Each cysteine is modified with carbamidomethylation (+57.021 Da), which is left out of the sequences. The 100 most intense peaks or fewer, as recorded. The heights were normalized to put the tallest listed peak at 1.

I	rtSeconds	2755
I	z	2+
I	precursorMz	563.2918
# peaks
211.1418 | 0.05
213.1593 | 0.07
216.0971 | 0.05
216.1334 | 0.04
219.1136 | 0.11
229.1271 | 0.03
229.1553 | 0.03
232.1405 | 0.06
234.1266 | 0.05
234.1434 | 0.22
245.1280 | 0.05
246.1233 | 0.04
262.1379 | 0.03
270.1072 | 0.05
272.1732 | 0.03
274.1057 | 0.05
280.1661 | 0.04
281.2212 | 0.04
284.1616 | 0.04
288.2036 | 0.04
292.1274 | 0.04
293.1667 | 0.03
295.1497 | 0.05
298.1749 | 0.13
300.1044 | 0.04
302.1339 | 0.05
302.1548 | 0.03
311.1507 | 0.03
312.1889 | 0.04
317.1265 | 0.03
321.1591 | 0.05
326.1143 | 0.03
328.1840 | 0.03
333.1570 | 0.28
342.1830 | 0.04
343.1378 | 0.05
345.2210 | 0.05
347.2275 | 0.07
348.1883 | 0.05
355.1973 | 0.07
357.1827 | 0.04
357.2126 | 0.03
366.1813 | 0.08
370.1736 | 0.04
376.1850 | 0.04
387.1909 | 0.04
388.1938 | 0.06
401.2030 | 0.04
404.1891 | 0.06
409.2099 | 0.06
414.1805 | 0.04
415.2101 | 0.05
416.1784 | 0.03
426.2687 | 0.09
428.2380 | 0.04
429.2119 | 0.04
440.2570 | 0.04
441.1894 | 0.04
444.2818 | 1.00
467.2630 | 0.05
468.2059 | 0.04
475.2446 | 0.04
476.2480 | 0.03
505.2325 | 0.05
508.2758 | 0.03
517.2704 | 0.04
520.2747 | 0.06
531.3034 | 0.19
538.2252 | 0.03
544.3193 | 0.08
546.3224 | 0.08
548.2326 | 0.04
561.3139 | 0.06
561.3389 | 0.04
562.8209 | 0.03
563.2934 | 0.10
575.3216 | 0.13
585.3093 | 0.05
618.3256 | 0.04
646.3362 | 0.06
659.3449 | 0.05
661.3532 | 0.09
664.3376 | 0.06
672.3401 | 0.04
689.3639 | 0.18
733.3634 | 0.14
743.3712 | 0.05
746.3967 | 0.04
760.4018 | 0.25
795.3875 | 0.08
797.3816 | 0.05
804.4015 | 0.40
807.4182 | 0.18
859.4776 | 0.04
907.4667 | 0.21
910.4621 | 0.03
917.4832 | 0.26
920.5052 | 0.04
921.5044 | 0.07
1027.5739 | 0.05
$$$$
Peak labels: y_2 +SK at 234.1434, y_3 +L at 347.2275, y_4 +P at 444.2818, y_5 +M at 575.3216, y_6 +N at 689.3639, y_7 +A at 760.4018, y_8 +F at 907.4667, b_2 +AF at 219.1136, b_3 +F at 366.1813, y_2-H2O at 216.1334, y_4-H2O at 426.2687, y_6-NH3 at 672.3401, y_7-NH3 at 743.3712, parent(2+) at 563.2934, int. PLS-H2O at 280.1661, int. PLS at 298.1749, int. ANM at 317.1265, int. FAN at 333.1570, int. MPL at 342.1830, int. ANMP at 414.1805
Sequences that fit:
1) AFFANMPLSK	high
Chemical formula: C53H80N12O13S; Theoretical neutral mass: 1124.5689 Da; Mass error: +0.2 ppm; Bonds covered: 7 of 9; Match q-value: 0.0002; Observed mass: 1124.569 Da

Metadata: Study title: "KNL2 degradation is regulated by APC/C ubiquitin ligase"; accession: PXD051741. The sample was obtained from Arabidopsis thaliana. Sample conditions: extract: IgG bead affinity purification, in-gel tryptic digest. Digestion of the proteins employed trypsin. The peptides were measured on maXis.